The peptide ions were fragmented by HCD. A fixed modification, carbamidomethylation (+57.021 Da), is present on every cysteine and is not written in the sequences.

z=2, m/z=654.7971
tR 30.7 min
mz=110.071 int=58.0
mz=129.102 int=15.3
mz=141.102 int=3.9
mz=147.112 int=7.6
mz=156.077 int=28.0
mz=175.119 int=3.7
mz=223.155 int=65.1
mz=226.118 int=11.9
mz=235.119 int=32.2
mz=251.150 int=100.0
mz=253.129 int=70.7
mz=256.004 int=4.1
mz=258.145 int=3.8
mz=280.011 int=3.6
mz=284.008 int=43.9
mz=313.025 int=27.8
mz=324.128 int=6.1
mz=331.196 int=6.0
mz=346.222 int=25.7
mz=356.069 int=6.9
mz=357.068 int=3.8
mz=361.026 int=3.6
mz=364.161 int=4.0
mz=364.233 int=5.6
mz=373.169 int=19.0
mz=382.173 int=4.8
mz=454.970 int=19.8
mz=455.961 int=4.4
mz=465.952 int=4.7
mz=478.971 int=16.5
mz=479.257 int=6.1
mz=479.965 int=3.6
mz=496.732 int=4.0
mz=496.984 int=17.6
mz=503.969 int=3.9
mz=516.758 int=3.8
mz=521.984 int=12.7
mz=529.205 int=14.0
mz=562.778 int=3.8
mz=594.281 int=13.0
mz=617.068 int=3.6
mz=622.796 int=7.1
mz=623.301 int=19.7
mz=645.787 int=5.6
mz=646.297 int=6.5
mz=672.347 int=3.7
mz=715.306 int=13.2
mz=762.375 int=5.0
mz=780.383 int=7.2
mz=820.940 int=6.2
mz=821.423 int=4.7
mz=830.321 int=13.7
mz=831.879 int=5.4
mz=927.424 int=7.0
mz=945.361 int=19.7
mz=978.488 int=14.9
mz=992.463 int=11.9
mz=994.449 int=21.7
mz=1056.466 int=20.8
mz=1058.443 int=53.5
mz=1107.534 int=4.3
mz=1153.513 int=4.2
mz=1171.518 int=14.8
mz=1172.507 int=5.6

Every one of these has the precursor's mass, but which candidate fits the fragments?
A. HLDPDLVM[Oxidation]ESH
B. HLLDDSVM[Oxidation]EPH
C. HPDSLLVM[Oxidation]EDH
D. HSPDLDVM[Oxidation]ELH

(B)

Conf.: confident, 99%
Annotation:
mz,ion
110.071,imm H
156.077,y1
223.155,a2
235.119,y2-H2O
251.150,b2
253.129,y2
346.222,b3-H2O
364.161,y3-H2O
364.233,b3
382.173,y3
479.257,b4
529.205,y4
594.281,b5
622.796,precursor-CH4SO 2+
645.787,precursor-H2O 2+
715.306,y6
762.375,b7-H2O
780.383,b7
830.321,y7
927.424,b8
945.361,y8
992.463,b9-CH4SO
994.449,y9-CH4SO
1056.466,b9
1058.443,y9
1107.534,y10-CH4SO
1153.513,b10
1171.518,y10